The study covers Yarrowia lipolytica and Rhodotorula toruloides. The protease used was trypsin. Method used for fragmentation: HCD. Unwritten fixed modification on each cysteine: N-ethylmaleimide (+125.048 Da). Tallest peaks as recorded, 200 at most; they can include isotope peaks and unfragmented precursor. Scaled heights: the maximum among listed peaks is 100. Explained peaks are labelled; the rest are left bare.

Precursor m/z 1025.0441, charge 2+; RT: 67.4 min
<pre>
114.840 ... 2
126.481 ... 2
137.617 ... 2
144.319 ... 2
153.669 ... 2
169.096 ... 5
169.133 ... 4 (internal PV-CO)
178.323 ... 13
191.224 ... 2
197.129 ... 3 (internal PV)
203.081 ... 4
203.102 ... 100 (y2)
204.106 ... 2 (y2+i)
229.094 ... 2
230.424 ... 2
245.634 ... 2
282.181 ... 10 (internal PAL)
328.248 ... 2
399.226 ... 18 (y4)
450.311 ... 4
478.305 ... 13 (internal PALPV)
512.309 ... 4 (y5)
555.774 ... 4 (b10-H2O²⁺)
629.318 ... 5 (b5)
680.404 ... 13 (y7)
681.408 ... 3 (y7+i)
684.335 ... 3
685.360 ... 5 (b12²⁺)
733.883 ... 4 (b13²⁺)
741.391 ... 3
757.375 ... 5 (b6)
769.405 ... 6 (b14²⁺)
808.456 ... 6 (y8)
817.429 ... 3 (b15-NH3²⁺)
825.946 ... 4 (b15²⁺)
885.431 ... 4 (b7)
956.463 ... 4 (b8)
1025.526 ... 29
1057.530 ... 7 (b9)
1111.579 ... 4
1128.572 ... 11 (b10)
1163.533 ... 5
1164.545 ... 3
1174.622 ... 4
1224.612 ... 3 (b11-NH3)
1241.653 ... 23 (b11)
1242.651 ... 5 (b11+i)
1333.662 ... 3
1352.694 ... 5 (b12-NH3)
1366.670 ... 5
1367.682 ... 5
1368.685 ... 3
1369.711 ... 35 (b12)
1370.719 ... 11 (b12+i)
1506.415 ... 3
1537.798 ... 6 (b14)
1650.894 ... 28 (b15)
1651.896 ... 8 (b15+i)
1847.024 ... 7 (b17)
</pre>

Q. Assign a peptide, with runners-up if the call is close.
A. KEEEIQQATAIQPALPVPS - high, 99%

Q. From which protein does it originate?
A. BY PROTMAP: gi|342320215|gb|EGU12157.1| Proteophosphoglycan 5 [Rhodotorula glutinis ATCC 204091] (FGENESH: predicted gene_11.172, A0A0K3CMY0, Rhodotorula toruloides), residues 325 to 343 (shared; other genes: 1).

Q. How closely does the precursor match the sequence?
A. With a calculated m/z of 1025.0468, the error comes to -2.6 ppm.

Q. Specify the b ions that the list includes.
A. b5, b6, b7, b8, b9, b10, b11, b12, b13, b14, b15 and b17.